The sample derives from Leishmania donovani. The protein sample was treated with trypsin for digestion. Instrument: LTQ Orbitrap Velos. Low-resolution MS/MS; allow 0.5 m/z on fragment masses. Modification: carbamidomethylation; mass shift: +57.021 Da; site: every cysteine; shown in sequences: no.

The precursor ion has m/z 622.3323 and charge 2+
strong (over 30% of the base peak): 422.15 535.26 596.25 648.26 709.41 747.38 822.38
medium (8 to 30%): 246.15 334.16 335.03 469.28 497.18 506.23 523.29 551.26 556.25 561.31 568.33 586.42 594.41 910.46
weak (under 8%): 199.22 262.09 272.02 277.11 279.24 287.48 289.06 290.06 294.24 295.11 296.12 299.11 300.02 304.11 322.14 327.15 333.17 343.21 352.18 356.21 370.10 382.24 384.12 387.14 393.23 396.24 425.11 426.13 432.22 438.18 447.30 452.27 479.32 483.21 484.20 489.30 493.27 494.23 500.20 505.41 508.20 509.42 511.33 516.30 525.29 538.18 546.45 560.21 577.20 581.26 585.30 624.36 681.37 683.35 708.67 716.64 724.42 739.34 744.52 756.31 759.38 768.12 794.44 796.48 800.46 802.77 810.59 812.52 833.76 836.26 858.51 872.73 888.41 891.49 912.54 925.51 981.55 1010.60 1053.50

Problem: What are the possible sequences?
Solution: LGYYVIISCR
Reliability: confident

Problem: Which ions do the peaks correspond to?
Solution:
ion	m/z
y5	648.26
y3	422.15
y4	535.26
b5	596.25
b6	709.41
y6	747.38
b7	822.38
y7	910.46
a5	568.33
a4	469.28
y2	335.03
b4	497.18
b3	334.16
b8-H2O	891.49

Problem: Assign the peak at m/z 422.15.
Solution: Identity of m/z 422.15: y3 - the last 3 residues (SCR), charge 1+.

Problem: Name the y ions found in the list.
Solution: y2, y3, y4, y5, y6 and y7.

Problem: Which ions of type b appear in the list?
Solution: b3, b4, b5, b6 and b7.